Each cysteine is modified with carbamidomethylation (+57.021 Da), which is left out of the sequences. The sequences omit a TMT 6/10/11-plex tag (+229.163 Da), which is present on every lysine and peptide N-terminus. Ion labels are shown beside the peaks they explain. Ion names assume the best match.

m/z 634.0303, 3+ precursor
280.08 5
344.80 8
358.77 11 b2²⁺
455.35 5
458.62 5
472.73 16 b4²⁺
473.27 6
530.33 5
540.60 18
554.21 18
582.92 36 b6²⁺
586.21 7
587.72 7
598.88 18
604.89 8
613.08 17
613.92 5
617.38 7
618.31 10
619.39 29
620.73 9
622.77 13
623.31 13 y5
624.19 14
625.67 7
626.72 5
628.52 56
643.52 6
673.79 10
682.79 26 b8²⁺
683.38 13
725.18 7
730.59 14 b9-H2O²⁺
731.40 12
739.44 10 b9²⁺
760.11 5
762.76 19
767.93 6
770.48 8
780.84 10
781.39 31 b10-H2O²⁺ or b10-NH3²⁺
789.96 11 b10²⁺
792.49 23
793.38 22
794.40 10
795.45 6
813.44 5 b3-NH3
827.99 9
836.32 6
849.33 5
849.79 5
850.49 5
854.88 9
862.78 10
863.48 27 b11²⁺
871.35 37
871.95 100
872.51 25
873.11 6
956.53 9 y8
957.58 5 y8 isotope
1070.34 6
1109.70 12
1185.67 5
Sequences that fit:
1. KENNYGLSITFR 0.99
Monoisotopic mass: 1899.0620 Da; Explained intensity: 24%; Bonds covered: 8 of 11; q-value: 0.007; Taxon: Escherichia coli; Order not shown by the fragments: K1-E2, Y5-G6

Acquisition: Derived from Escherichia coli. Experimental condition: strain: DH5-alpha; material: cell lysate digest; medium: LB broth. The enzyme used for digestion was trypsin. Measured on Orbitrap Fusion (CID). Fragments were measured at unit resolution, so match them within 0.5 m/z.